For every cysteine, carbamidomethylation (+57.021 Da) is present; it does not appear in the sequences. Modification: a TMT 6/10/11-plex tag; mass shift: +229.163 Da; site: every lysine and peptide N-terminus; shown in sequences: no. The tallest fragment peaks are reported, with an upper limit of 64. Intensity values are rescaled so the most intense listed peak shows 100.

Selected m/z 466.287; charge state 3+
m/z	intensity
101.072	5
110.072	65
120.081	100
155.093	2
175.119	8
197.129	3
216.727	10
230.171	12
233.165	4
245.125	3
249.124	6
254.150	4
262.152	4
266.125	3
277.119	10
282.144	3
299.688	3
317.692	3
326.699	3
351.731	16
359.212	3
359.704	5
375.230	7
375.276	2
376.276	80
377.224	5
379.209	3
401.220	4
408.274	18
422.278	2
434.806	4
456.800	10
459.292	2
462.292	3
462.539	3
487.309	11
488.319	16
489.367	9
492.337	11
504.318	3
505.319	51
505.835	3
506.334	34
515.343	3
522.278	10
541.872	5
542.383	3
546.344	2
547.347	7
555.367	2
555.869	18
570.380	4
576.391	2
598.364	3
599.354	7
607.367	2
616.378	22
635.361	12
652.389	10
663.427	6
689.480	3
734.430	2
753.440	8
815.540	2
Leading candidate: EYIVSSLK - 0.99
PTMs: only the fixed ones; Calculated mass: 1395.8379 Da; Share of listed intensity explained: 20%; Cleavages seen: 7 of 7; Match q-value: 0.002; Organism: Rattus norvegicus; Measured neutral mass: 1395.839 Da; Residues whose order the peaks leave open: none
Peak assignments:
y_1	376.276
y_2	489.367
y_3	576.391
y_4	663.427
b_1	359.212
b_2	522.278
b_3	635.361
b_4	734.430
a_3	607.367
intact tag	230.171
Probably co-isolated: KDIPVVHQLLSR (4+), giving y_1 175.119, y_2 262.152, y_4 488.319, y_5 616.378, y_6 753.440, b_3 815.540

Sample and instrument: Sample origin: Rattus norvegicus. Sample conditions: material: adenohypophysis; multiplexed conditions: negative control and GnRH (gonadorelin) treated. Digestion was done with trypsin. Spectra were recorded on Q Exactive HF using HCD fragmentation.